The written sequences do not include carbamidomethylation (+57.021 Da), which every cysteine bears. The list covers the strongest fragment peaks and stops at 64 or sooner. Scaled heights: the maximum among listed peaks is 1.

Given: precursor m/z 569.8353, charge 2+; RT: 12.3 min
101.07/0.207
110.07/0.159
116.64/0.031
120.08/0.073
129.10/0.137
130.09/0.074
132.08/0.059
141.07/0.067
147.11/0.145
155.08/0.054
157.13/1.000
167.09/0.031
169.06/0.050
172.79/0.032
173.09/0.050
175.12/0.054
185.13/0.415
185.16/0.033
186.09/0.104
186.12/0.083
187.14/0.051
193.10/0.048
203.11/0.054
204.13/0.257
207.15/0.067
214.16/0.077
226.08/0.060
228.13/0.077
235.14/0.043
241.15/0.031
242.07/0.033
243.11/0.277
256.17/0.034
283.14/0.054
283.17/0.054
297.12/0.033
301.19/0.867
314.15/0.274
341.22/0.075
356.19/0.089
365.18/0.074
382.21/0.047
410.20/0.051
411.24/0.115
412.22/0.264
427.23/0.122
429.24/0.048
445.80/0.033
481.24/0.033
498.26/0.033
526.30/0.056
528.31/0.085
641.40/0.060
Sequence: AIANQIVQPGK, 0.99
Modifications: none; Elemental formula: C50H87N15O15; Matched intensity: 79%; Cleavages seen: 8 of 10; From protein: Fructose-bisphosphate aldolase (CSKR_113606, A0A8T1MDJ1); Taxon: Clonorchis sinensis; Neutral mass: 1137.656 Da; Order taken from the database: A1-I2, N4-Q5
Labelled peaks: 157.13 = a(2) | 301.19 = y(3) | 185.13 = b(2) | 243.11 = internal NQ | 314.15 = internal ANQ | 412.22 = y(4)-NH3 | 204.13 = y(2) | 101.07 = Q immonium | 147.11 = y(1) | 129.10 = y(1)-H2O | 427.23 = internal IANQ | 411.24 = y(4)-H2O | 186.09 = internal AN | 356.19 = internal NQI | 528.31 = y(5) | 186.12 = y(2)-H2O | 228.13 = internal VQ | 341.22 = internal QIV | 130.09 = y(1)-NH3 | 641.40 = y(6) | 155.08 = internal PG | 283.14 = internal QPG | 283.17 = y(3)-H2O | 429.24 = y(4) | 382.21 = internal VQPG | 256.17 = b(3) | 498.26 = b(5) | 481.24 = b(5)-NH3

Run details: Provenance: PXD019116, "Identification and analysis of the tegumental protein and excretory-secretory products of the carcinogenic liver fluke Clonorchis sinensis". The study's record names Rattus norvegicus and Clonorchis sinensis. Proteins in urea lysis buffer were acetone precipitated, reduced, alkylated and trypsin digested, then desalted on Strata X SPE. NanoLC (EASY-nLC 1000, C18) coupled to an LTQ Orbitrap Elite, data-dependent top-20 HCD. Conditions of this sample: time: adult stage. Digestion protease: trypsin. MS instrument: LTQ Orbitrap Elite.